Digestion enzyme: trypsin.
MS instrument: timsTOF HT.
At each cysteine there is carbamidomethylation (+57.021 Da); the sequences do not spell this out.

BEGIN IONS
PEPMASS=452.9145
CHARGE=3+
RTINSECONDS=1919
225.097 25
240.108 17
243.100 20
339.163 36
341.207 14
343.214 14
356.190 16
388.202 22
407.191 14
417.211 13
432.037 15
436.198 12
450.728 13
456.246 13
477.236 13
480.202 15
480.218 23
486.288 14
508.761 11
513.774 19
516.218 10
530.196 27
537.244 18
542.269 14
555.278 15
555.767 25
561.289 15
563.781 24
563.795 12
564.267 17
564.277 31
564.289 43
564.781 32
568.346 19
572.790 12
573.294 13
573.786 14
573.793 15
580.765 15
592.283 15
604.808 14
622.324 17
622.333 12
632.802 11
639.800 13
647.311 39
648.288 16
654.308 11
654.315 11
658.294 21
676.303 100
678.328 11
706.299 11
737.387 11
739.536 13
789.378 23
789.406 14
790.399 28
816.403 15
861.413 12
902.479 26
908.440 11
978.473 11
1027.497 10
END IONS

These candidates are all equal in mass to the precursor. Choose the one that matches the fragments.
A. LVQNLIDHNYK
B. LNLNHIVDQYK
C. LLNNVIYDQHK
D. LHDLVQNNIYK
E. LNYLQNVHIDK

(A)
In terms of matched b and y ions, the counts are 7 for A, 3 for B, 3 for C, 1 for D and 1 for E.

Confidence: confident
Fragment matches:
internal QNL 356.190
y3-NH3 407.191
internal NLID 456.246
internal IDHN 480.218
y8^2 508.761
internal DHNY 530.196
y9-H2O^2 563.781
y9-NH3^2 564.277
y9-NH3^2 isotope 564.781
b5 568.346
y9^2 572.790
y9^2 isotope 573.294
y9^2 2nd isotope 573.793
y10^2 622.324
y5-H2O 658.294
y5 676.303
y6 789.378
y7 902.479